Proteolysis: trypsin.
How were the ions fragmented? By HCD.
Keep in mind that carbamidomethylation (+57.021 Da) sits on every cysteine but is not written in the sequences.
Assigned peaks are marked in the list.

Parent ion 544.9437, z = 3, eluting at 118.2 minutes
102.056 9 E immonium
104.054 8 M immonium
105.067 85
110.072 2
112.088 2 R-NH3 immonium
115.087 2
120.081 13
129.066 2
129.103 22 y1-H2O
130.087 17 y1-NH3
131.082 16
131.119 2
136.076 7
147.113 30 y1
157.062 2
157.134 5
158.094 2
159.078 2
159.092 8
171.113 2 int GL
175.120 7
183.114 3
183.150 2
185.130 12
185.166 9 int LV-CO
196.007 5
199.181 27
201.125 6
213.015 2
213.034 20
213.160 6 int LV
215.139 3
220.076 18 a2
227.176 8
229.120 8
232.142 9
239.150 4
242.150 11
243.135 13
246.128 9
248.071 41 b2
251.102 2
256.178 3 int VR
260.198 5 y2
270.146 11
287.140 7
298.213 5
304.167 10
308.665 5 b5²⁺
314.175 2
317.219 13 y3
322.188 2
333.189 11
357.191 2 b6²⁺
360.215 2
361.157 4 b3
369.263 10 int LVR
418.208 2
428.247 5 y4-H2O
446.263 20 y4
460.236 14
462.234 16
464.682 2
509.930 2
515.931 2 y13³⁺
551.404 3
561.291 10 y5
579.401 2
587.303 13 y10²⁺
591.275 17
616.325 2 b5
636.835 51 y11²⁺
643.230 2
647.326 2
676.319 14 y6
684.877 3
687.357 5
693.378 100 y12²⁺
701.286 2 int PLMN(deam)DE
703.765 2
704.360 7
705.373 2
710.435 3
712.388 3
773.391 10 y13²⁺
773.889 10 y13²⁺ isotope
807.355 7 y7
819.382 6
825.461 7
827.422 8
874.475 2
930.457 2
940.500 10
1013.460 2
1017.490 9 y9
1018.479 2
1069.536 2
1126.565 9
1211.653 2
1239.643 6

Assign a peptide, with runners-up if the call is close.
SCLVRPLMN(deam)DEGLK (prob. 99%)